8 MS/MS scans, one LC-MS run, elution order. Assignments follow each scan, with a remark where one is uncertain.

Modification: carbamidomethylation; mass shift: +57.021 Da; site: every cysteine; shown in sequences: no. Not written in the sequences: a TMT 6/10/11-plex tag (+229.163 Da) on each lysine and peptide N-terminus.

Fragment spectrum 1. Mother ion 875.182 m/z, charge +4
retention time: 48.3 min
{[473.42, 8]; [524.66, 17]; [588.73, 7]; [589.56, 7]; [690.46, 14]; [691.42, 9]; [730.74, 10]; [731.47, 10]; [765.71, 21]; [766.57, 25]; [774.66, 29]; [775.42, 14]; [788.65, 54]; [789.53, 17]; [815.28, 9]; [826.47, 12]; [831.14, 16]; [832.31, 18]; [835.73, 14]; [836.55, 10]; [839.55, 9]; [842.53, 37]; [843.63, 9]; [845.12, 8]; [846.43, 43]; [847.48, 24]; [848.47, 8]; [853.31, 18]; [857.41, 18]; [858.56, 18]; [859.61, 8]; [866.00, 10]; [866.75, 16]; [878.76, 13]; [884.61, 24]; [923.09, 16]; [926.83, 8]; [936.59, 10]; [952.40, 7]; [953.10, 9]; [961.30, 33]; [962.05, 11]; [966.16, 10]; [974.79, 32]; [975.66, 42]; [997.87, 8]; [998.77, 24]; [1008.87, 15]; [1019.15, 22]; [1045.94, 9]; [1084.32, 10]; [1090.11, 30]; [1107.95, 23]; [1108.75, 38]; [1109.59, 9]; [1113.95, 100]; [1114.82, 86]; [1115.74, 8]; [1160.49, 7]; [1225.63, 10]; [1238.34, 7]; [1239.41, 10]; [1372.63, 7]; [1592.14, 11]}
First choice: NEEEDQKEDEEDQNEEKGEAGK picked at isotope +2
How sure: 95%
Matched intensity: 23%
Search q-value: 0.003
Peak assignments:
{[473.42, 8] b2; [524.66, 17] unknown; [588.73, 7] y7^2; [589.56, 7] unknown; [690.46, 14] y5; [691.42, 9] unknown; [730.74, 10] unknown; [731.47, 10] b4; [765.71, 21] unknown; [766.57, 25] unknown; [774.66, 29] y10^2; [775.42, 14] unknown; [788.65, 54] b9^2; [789.53, 17] unknown; [815.28, 9] unknown; [826.47, 12] unknown; [831.14, 16] unknown; [832.31, 18] y11^2; [835.73, 14] unknown; [836.55, 10] unknown; [839.55, 9] unknown; [842.53, 37] unknown; [843.63, 9] unknown; [845.12, 8] unknown; [846.43, 43] b5; [847.48, 24] b5 M+1; [848.47, 8] unknown; [853.31, 18] unknown; [857.41, 18] unknown; [858.56, 18] unknown; [859.61, 8] unknown; [866.00, 10] unknown; [866.75, 16] unknown; [878.76, 13] unknown; [884.61, 24] unknown; [923.09, 16] unknown; [926.83, 8] unknown; [936.59, 10] unknown; [952.40, 7] unknown; [953.10, 9] unknown; [961.30, 33] y13^2; [962.05, 11] unknown; [966.16, 10] unknown; [974.79, 32] b12^2; [975.66, 42] unknown; [997.87, 8] unknown; [998.77, 24] unknown; [1008.87, 15] unknown; [1019.15, 22] unknown; [1045.94, 9] unknown; [1084.32, 10] unknown; [1090.11, 30] unknown; [1107.95, 23] unknown; [1108.75, 38] unknown; [1109.59, 9] unknown; [1113.95, 100] unknown; [1114.82, 86] unknown; [1115.74, 8] unknown; [1160.49, 7] b15^2; [1225.63, 10] unknown; [1238.34, 7] unknown; [1239.41, 10] unknown; [1372.63, 7] unknown; [1592.14, 11] unknown}

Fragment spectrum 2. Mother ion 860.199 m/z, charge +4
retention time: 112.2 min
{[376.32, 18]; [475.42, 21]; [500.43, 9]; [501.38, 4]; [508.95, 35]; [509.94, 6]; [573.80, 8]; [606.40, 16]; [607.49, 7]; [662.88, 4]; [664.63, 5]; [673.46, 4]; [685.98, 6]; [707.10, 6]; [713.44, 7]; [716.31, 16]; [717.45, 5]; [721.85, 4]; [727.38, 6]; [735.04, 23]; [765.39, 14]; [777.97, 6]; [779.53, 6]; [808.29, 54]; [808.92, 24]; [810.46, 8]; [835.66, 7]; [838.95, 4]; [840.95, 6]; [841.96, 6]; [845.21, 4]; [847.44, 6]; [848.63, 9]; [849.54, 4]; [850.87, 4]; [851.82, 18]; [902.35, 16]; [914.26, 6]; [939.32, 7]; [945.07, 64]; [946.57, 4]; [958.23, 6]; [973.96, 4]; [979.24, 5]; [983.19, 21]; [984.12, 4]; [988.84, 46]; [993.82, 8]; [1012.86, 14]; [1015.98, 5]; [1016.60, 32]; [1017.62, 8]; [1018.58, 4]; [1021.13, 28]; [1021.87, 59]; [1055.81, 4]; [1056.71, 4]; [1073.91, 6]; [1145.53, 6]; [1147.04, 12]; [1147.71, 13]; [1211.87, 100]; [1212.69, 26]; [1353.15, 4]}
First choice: VFSGSAVPAPEEESFEVWLEQ[+0.9840]ATEIVK
How sure: 60%
Other candidates: VFSGSAVPAPEEESFEVWLEQATEIVK picked at isotope +1 (10%)
Either deamidation, or the instrument picked a heavier isotope.
Peak assignments (first sequence):
{[376.32, 18] y1; [475.42, 21] y2; [500.43, 9] unknown; [501.38, 4] unknown; [508.95, 35] unknown; [509.94, 6] unknown; [573.80, 8] unknown; [606.40, 16] unknown; [607.49, 7] unknown; [662.88, 4] unknown; [664.63, 5] unknown; [673.46, 4] unknown; [685.98, 6] unknown; [707.10, 6] unknown; [713.44, 7] unknown; [716.31, 16] unknown; [717.45, 5] unknown; [721.85, 4] unknown; [727.38, 6] unknown; [735.04, 23] unknown; [765.39, 14] b13^2; [777.97, 6] unknown; [779.53, 6] unknown; [808.29, 54] unknown; [808.92, 24] b14^2; [810.46, 8] unknown; [835.66, 7] unknown; [838.95, 4] unknown; [840.95, 6] unknown; [841.96, 6] unknown; [845.21, 4] unknown; [847.44, 6] unknown; [848.63, 9] unknown; [849.54, 4] unknown; [850.87, 4] unknown; [851.82, 18] unknown; [902.35, 16] unknown; [914.26, 6] unknown; [939.32, 7] unknown; [945.07, 64] unknown; [946.57, 4] unknown; [958.23, 6] unknown; [973.96, 4] unknown; [979.24, 5] unknown; [983.19, 21] unknown; [984.12, 4] unknown; [988.84, 46] unknown; [993.82, 8] unknown; [1012.86, 14] unknown; [1015.98, 5] unknown; [1016.60, 32] unknown; [1017.62, 8] unknown; [1018.58, 4] unknown; [1021.13, 28] unknown; [1021.87, 59] unknown; [1055.81, 4] unknown; [1056.71, 4] unknown; [1073.91, 6] unknown; [1145.53, 6] unknown; [1147.04, 12] unknown; [1147.71, 13] y8; [1211.87, 100] unknown; [1212.69, 26] unknown; [1353.15, 4] unknown}

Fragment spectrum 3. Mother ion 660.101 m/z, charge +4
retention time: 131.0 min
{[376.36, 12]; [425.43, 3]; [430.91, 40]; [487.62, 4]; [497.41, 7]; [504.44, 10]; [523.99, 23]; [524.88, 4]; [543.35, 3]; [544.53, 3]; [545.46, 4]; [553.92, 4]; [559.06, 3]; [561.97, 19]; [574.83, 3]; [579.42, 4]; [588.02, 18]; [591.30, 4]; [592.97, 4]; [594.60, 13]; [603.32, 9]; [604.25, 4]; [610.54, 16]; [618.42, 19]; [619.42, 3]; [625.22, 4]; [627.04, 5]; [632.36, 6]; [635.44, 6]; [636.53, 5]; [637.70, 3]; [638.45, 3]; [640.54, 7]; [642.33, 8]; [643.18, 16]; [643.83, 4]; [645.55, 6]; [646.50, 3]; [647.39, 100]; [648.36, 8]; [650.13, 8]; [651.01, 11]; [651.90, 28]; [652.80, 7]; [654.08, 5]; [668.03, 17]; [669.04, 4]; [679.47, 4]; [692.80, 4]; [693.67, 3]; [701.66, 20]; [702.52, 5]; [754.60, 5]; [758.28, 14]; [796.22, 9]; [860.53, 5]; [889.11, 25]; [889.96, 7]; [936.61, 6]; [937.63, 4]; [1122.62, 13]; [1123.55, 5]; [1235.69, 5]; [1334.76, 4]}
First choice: ITFTDEGELVQQWPQMQK picked at isotope +1
How sure: 99%
Matched intensity: 47%
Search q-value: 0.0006
Peak assignments:
{[376.36, 12] y1; [425.43, 3] unknown; [430.91, 40] y5^2; [487.62, 4] unknown; [497.41, 7] unknown; [504.44, 10] y2; [523.99, 23] y6^2; [524.88, 4] unknown; [543.35, 3] unknown; [544.53, 3] unknown; [545.46, 4] unknown; [553.92, 4] unknown; [559.06, 3] unknown; [561.97, 19] b8^2; [574.83, 3] unknown; [579.42, 4] unknown; [588.02, 18] y7^2; [591.30, 4] b3; [592.97, 4] unknown; [594.60, 13] unknown; [603.32, 9] unknown; [604.25, 4] unknown; [610.54, 16] unknown; [618.42, 19] b9^2 or y3-NH3; [619.42, 3] unknown; [625.22, 4] unknown; [627.04, 5] unknown; [632.36, 6] unknown; [635.44, 6] y3; [636.53, 5] unknown; [637.70, 3] unknown; [638.45, 3] unknown; [640.54, 7] unknown; [642.33, 8] unknown; [643.18, 16] unknown; [643.83, 4] unknown; [645.55, 6] unknown; [646.50, 3] unknown; [647.39, 100] unknown; [648.36, 8] unknown; [650.13, 8] unknown; [651.01, 11] unknown; [651.90, 28] y8^2; [652.80, 7] unknown; [654.08, 5] unknown; [668.03, 17] b10^2; [669.04, 4] unknown; [679.47, 4] unknown; [692.80, 4] unknown; [693.67, 3] unknown; [701.66, 20] y9^2; [702.52, 5] unknown; [754.60, 5] unknown; [758.28, 14] y10^2; [796.22, 9] b12^2; [860.53, 5] y5; [889.11, 25] b13^2; [889.96, 7] unknown; [936.61, 6] b6; [937.63, 4] unknown; [1122.62, 13] b8; [1123.55, 5] b8 M+1; [1235.69, 5] b9; [1334.76, 4] b10}

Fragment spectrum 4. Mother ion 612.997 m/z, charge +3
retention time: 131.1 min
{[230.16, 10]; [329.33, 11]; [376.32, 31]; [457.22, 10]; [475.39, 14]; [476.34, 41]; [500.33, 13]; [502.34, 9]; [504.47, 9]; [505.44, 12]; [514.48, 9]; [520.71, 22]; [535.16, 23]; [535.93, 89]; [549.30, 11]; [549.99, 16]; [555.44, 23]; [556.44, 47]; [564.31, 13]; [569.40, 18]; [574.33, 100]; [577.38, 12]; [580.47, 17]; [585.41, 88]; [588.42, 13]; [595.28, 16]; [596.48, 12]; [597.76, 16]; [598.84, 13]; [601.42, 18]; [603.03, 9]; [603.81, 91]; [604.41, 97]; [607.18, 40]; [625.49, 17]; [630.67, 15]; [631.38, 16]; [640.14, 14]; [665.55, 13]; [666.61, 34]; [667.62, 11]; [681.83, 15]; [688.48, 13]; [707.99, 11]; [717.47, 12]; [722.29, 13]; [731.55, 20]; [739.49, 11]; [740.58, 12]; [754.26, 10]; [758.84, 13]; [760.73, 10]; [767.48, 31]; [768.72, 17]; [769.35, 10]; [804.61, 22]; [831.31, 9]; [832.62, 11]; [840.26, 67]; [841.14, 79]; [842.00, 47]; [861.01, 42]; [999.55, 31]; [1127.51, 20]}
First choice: SSAYESLMEIVK and a sodium ion in place of a proton (+21.982 Da), position not fixed by the fragments
How sure: 40%
Peak assignments:
{[230.16, 10] unknown; [329.33, 11] unknown; [376.32, 31] y1; [457.22, 10] b3-H2O or y2-H2O; [475.39, 14] y2 or b3; [476.34, 41] unknown; [500.33, 13] unknown; [502.34, 9] unknown; [504.47, 9] unknown; [505.44, 12] unknown; [514.48, 9] unknown; [520.71, 22] unknown; [535.16, 23] unknown; [535.93, 89] y7^2; [549.30, 11] unknown; [549.99, 16] b8^2; [555.44, 23] unknown; [556.44, 47] unknown; [564.31, 13] unknown; [569.40, 18] unknown; [574.33, 100] unknown; [577.38, 12] unknown; [580.47, 17] unknown; [585.41, 88] unknown; [588.42, 13] y3; [595.28, 16] unknown; [596.48, 12] unknown; [597.76, 16] unknown; [598.84, 13] unknown; [601.42, 18] unknown; [603.03, 9] unknown; [603.81, 91] unknown; [604.41, 97] unknown; [607.18, 40] parent-H2O^3; [625.49, 17] b9^2; [630.67, 15] unknown; [631.38, 16] unknown; [640.14, 14] unknown; [665.55, 13] unknown; [666.61, 34] unknown; [667.62, 11] unknown; [681.83, 15] y9^2 or b10^2; [688.48, 13] unknown; [707.99, 11] unknown; [717.47, 12] y10^2; [722.29, 13] unknown; [731.55, 20] b11^2; [739.49, 11] y4; [740.58, 12] unknown; [754.26, 10] unknown; [758.84, 13] unknown; [760.73, 10] unknown; [767.48, 31] b5; [768.72, 17] unknown; [769.35, 10] unknown; [804.61, 22] unknown; [831.31, 9] unknown; [832.62, 11] unknown; [840.26, 67] unknown; [841.14, 79] unknown; [842.00, 47] unknown; [861.01, 42] unknown; [999.55, 31] unknown; [1127.51, 20] unknown}

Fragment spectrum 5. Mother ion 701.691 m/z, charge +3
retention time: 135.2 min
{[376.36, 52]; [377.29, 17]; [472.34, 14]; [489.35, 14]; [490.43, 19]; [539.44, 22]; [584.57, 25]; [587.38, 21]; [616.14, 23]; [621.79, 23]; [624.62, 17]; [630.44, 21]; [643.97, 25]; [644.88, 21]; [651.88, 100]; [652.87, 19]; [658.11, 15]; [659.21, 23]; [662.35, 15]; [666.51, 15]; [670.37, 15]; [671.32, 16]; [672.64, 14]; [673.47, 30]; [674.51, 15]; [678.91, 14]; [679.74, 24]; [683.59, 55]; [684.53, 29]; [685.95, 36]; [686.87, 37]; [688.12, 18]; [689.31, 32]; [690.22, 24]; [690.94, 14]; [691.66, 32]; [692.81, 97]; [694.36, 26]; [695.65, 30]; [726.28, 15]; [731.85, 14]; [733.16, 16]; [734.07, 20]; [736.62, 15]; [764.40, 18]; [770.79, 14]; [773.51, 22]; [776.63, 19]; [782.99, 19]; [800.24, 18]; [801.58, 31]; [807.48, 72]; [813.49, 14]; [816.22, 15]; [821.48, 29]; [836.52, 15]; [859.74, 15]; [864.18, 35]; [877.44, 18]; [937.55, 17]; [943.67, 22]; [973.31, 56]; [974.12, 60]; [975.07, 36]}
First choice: FIPCSPFSDYVYK and a sodium ion in place of a proton (+21.982 Da), position not fixed by the fragments
How sure: 90%
Peak assignments:
{[376.36, 52] y1; [377.29, 17] unknown; [472.34, 14] b2-H2O; [489.35, 14] unknown; [490.43, 19] b2; [539.44, 22] y2; [584.57, 25] unknown; [587.38, 21] b3; [616.14, 23] unknown; [621.79, 23] unknown; [624.62, 17] unknown; [630.44, 21] unknown; [643.97, 25] unknown; [644.88, 21] unknown; [651.88, 100] b9^2; [652.87, 19] unknown; [658.11, 15] unknown; [659.21, 23] unknown; [662.35, 15] unknown; [666.51, 15] unknown; [670.37, 15] unknown; [671.32, 16] unknown; [672.64, 14] unknown; [673.47, 30] unknown; [674.51, 15] unknown; [678.91, 14] y9^2; [679.74, 24] unknown; [683.59, 55] unknown; [684.53, 29] unknown; [685.95, 36] unknown; [686.87, 37] unknown; [688.12, 18] unknown; [689.31, 32] unknown; [690.22, 24] unknown; [690.94, 14] unknown; [691.66, 32] unknown; [692.81, 97] unknown; [694.36, 26] unknown; [695.65, 30] unknown; [726.28, 15] unknown; [731.85, 14] unknown; [733.16, 16] unknown; [734.07, 20] unknown; [736.62, 15] unknown; [764.40, 18] unknown; [770.79, 14] unknown; [773.51, 22] unknown; [776.63, 19] unknown; [782.99, 19] b11^2; [800.24, 18] unknown; [801.58, 31] y4; [807.48, 72] y11^2; [813.49, 14] unknown; [816.22, 15] unknown; [821.48, 29] unknown; [836.52, 15] unknown; [859.74, 15] unknown; [864.18, 35] y12^2; [877.44, 18] unknown; [937.55, 17] unknown; [943.67, 22] unknown; [973.31, 56] unknown; [974.12, 60] unknown; [975.07, 36] unknown}

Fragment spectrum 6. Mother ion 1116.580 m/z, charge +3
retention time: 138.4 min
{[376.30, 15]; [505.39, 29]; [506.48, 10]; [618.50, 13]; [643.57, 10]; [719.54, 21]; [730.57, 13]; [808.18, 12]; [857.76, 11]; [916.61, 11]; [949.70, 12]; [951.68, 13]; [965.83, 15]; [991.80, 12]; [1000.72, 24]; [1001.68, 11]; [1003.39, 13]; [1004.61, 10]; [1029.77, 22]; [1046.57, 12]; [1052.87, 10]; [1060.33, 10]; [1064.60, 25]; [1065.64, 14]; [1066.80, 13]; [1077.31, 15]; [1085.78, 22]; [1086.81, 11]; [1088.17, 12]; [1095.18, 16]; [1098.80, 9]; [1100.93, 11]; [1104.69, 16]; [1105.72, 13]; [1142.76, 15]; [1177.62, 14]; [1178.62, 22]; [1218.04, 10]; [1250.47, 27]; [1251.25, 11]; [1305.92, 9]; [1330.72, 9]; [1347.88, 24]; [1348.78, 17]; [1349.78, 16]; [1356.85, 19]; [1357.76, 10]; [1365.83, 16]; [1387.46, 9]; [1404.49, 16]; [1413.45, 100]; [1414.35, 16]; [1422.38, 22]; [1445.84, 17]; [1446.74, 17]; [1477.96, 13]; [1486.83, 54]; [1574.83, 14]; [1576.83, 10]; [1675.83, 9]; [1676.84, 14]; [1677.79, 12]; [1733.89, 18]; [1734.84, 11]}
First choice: TQLASWSDPTEETGPVAGILDTETLEK picked at isotope +1
How sure: 70%
Peak assignments:
{[376.30, 15] y1; [505.39, 29] y2; [506.48, 10] y2 M+1; [618.50, 13] y3; [643.57, 10] b4; [719.54, 21] y4; [730.57, 13] b5; [808.18, 12] y13^2; [857.76, 11] unknown; [916.61, 11] b6; [949.70, 12] y6; [951.68, 13] y16^2; [965.83, 15] unknown; [991.80, 12] b17-H2O^2; [1000.72, 24] b17^2; [1001.68, 11] unknown; [1003.39, 13] unknown; [1004.61, 10] unknown; [1029.77, 22] unknown; [1046.57, 12] unknown; [1052.87, 10] unknown; [1060.33, 10] unknown; [1064.60, 25] y7; [1065.64, 14] y7 M+1; [1066.80, 13] unknown; [1077.31, 15] unknown; [1085.78, 22] b19^2; [1086.81, 11] unknown; [1088.17, 12] unknown; [1095.18, 16] unknown; [1098.80, 9] unknown; [1100.93, 11] unknown; [1104.69, 16] unknown; [1105.72, 13] unknown; [1142.76, 15] unknown; [1177.62, 14] y8; [1178.62, 22] unknown; [1218.04, 10] unknown; [1250.47, 27] b22^2; [1251.25, 11] unknown; [1305.92, 9] b23-H2O^2; [1330.72, 9] unknown; [1347.88, 24] y10; [1348.78, 17] y10 M+1; [1349.78, 16] unknown; [1356.85, 19] unknown; [1357.76, 10] unknown; [1365.83, 16] unknown; [1387.46, 9] unknown; [1404.49, 16] unknown; [1413.45, 100] unknown; [1414.35, 16] unknown; [1422.38, 22] unknown; [1445.84, 17] b11; [1446.74, 17] b11 M+1; [1477.96, 13] unknown; [1486.83, 54] unknown; [1574.83, 14] b12; [1576.83, 10] unknown; [1675.83, 9] b13; [1676.84, 14] unknown; [1677.79, 12] unknown; [1733.89, 18] unknown; [1734.84, 11] unknown}

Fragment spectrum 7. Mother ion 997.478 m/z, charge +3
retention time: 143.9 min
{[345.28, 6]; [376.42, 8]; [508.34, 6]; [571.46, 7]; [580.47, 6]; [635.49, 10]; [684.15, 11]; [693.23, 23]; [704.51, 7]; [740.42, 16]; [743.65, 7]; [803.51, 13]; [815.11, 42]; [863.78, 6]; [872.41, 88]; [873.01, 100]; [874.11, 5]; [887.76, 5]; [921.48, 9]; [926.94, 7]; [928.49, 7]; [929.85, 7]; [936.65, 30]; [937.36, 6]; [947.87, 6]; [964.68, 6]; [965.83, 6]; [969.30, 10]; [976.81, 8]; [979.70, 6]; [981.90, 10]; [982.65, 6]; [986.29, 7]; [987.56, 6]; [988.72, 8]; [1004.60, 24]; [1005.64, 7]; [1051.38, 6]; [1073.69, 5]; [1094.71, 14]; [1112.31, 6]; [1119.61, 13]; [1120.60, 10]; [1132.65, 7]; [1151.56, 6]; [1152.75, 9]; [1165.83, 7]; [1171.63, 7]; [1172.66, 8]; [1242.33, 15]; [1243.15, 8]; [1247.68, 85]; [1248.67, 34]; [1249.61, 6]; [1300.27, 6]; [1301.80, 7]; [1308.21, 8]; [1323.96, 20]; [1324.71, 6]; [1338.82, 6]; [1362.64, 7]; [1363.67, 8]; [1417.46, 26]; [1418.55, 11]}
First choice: DYPVVSIEDPFDQDDWGAWQK with a sodium ion in place of a proton (+21.982 Da); the site is not settled
How sure: 90%
Peak assignments:
{[345.28, 6] b1; [376.42, 8] y1; [508.34, 6] b2; [571.46, 7] unknown; [580.47, 6] unknown; [635.49, 10] unknown; [684.15, 11] unknown; [693.23, 23] y9^2; [704.51, 7] b4; [740.42, 16] unknown; [743.65, 7] unknown; [803.51, 13] b5; [815.11, 42] y11-H2O^2; [863.78, 6] unknown; [872.41, 88] y12^2; [873.01, 100] unknown; [874.11, 5] unknown; [887.76, 5] unknown; [921.48, 9] unknown; [926.94, 7] unknown; [928.49, 7] unknown; [929.85, 7] y13^2; [936.65, 30] b14^2; [937.36, 6] unknown; [947.87, 6] unknown; [964.68, 6] unknown; [965.83, 6] unknown; [969.30, 10] unknown; [976.81, 8] unknown; [979.70, 6] unknown; [981.90, 10] unknown; [982.65, 6] unknown; [986.29, 7] unknown; [987.56, 6] y6-NH3; [988.72, 8] unknown; [1004.60, 24] y6; [1005.64, 7] y6 M+1; [1051.38, 6] unknown; [1073.69, 5] unknown; [1094.71, 14] y16^2; [1112.31, 6] unknown; [1119.61, 13] y7; [1120.60, 10] y7 M+1; [1132.65, 7] b8; [1151.56, 6] unknown; [1152.75, 9] unknown; [1165.83, 7] unknown; [1171.63, 7] unknown; [1172.66, 8] unknown; [1242.33, 15] y19^2; [1243.15, 8] unknown; [1247.68, 85] b9; [1248.67, 34] b9 M+1; [1249.61, 6] unknown; [1300.27, 6] unknown; [1301.80, 7] unknown; [1308.21, 8] b20^2; [1323.96, 20] y20^2; [1324.71, 6] unknown; [1338.82, 6] unknown; [1362.64, 7] unknown; [1363.67, 8] unknown; [1417.46, 26] unknown; [1418.55, 11] unknown}

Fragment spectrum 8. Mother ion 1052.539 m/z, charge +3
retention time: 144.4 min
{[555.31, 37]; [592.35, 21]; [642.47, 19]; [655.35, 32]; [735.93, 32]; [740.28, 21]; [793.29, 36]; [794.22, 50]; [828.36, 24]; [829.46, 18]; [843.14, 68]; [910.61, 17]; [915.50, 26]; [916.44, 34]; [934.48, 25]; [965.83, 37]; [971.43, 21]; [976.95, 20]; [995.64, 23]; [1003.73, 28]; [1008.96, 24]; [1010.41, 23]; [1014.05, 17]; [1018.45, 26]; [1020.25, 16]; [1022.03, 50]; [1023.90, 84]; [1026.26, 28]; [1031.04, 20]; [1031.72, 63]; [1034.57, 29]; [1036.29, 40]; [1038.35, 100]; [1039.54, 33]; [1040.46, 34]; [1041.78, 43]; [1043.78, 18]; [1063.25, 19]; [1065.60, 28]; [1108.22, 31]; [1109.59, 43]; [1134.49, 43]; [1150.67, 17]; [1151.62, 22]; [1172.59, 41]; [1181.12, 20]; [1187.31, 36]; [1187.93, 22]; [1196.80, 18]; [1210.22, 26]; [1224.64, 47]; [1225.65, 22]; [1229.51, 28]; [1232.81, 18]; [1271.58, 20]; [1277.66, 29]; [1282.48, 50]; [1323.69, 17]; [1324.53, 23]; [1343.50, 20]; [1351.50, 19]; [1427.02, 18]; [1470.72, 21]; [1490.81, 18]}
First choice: QIHEGASLPFFEVFVDAPLHVCEQR picked at isotope +1
How sure: 99%
Matched intensity: 47%
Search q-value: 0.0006
Peak assignments:
{[555.31, 37] y9^2; [592.35, 21] y4; [642.47, 19] unknown; [655.35, 32] b10^2; [735.93, 32] y12^2; [740.28, 21] unknown; [793.29, 36] b12^2; [794.22, 50] b5; [828.36, 24] y6; [829.46, 18] unknown; [843.14, 68] b13^2; [910.61, 17] unknown; [915.50, 26] unknown; [916.44, 34] b14^2; [934.48, 25] b7-H2O; [965.83, 37] b15^2; [971.43, 21] unknown; [976.95, 20] unknown; [995.64, 23] unknown; [1003.73, 28] unknown; [1008.96, 24] unknown; [1010.41, 23] unknown; [1014.05, 17] unknown; [1018.45, 26] unknown; [1020.25, 16] unknown; [1022.03, 50] unknown; [1023.90, 84] b16^2; [1026.26, 28] unknown; [1031.04, 20] unknown; [1031.72, 63] unknown; [1034.57, 29] unknown; [1036.29, 40] unknown; [1038.35, 100] y8; [1039.54, 33] y8 M+1; [1040.46, 34] unknown; [1041.78, 43] unknown; [1043.78, 18] unknown; [1063.25, 19] unknown; [1065.60, 28] b8; [1108.22, 31] unknown; [1109.59, 43] y9; [1134.49, 43] unknown; [1150.67, 17] unknown; [1151.62, 22] unknown; [1172.59, 41] unknown; [1181.12, 20] y20^2; [1187.31, 36] unknown; [1187.93, 22] unknown; [1196.80, 18] unknown; [1210.22, 26] unknown; [1224.64, 47] y10; [1225.65, 22] y10 M+1; [1229.51, 28] unknown; [1232.81, 18] b20^2; [1271.58, 20] unknown; [1277.66, 29] unknown; [1282.48, 50] b21^2; [1323.69, 17] y11; [1324.53, 23] unknown; [1343.50, 20] unknown; [1351.50, 19] unknown; [1427.02, 18] b23^2; [1470.72, 21] y12; [1490.81, 18] b24^2}

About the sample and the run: Origin (species): Homo sapiens. Proteolysis was carried out with trypsin. The peptide ions were fragmented by CID; the mass spectrometer was Orbitrap Fusion Lumos. Fragments were measured at unit resolution, so match them within 0.5 m/z.